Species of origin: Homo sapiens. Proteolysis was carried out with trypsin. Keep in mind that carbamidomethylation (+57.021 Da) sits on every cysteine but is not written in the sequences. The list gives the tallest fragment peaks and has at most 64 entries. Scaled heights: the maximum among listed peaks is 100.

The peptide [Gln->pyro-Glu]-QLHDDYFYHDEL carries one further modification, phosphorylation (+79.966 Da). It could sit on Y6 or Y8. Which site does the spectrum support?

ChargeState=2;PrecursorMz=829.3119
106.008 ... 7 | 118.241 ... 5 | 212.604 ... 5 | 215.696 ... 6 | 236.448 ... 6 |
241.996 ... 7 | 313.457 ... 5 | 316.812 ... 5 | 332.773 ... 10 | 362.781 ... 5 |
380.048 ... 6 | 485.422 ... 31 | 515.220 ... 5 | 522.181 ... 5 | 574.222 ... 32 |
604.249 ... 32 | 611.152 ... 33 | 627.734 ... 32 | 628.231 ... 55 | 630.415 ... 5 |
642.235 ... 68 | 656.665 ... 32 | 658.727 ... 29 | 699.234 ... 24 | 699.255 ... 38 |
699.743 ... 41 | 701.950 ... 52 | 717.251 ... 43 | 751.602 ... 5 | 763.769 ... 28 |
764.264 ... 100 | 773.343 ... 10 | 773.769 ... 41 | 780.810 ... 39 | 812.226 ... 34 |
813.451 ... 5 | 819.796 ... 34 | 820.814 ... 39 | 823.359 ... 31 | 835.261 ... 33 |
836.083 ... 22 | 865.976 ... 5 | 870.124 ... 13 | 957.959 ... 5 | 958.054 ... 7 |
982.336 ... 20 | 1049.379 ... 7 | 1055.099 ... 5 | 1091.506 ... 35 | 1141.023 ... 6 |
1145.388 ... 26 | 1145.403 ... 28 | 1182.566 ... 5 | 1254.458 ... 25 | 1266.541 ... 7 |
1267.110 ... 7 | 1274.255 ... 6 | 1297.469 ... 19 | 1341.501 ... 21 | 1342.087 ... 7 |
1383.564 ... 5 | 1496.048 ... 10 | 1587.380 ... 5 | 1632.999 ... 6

The answer is Y6, corresponding to [Gln->pyro-Glu]-QLHDDY[Phospho]FYHDEL. Modification at Y6 explains y6 at 823.359, b6 at 835.261 and b7 at 982.336; modification at Y8 does not.

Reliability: fairly high
Marked peaks: 823.359 is y6 | 717.251 is y10²⁺ | 835.261 is b6 | 982.336 is b7 | 1145.403 is b8 | 699.255 is b10²⁺ | 763.769 is b11²⁺ | 574.222 is b5-H2O | 820.814 is parent-NH3²⁺ | 611.152 is internal HDDY[Phospho]